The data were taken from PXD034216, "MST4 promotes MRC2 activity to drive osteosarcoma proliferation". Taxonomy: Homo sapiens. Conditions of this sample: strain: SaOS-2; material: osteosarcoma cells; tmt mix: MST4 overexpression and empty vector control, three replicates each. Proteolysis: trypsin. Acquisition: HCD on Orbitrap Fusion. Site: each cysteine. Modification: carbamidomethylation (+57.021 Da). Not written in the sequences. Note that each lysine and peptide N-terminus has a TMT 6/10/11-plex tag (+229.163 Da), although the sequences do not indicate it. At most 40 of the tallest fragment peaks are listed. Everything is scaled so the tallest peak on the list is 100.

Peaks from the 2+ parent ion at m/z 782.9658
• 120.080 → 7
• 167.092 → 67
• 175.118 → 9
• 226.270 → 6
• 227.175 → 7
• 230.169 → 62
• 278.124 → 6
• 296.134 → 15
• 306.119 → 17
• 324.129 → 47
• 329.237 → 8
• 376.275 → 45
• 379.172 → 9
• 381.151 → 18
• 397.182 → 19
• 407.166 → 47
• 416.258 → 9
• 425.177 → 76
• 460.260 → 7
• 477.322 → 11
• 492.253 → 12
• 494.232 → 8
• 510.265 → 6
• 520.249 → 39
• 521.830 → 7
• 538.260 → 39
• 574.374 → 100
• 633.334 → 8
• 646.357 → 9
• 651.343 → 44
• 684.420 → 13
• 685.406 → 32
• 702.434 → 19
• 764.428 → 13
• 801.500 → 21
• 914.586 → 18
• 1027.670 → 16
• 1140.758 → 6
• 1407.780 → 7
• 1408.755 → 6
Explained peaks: no ion series assigned
Best candidate: unknown